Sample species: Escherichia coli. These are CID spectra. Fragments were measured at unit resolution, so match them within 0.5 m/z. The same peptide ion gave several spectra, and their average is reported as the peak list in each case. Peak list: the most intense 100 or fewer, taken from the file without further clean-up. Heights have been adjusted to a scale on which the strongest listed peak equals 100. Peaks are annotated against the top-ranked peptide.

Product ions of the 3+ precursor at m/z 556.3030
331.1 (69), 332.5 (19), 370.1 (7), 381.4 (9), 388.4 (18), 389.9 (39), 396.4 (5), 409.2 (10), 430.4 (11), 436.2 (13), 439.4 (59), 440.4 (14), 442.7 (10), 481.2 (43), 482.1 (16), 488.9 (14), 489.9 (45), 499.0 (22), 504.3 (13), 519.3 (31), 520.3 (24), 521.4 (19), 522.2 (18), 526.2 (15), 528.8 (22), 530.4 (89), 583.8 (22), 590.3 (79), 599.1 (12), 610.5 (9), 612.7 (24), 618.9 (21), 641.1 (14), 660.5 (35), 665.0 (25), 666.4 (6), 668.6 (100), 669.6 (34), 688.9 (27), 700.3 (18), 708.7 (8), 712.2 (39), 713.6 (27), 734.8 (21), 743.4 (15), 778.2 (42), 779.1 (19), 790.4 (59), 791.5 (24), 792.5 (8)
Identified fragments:
- 331.1: y3
- 519.3: y5
- 590.3: y6
- 790.4: y8
- 708.7: y15^2
- 409.2: b4
- 778.2: b8
- 389.9: b8^2
- 439.4: b9^2
- 489.9: b10^2
- 668.6: b14^2
- 712.2: b15^2
- 370.1: y4-18
- 779.1: b8+i
- 791.5: y8+i
Possible sequences:
1. IHASGAQIVTVAMGSPK (99%)
PTMs: none | Chemical formula: C72H123N21O22S | Calculated monoisotopic mass: 1665.8872 Da | Intensity explained: 47% | Backbone bonds with an ion: 9 of 16 | Source protein: UDP-N-acetyl-D-mannosaminuronic acid transferase (wecG, P27836) | Order taken from the database: I1-H2, A3-S4, G5-I8, M13-G14, P16-K17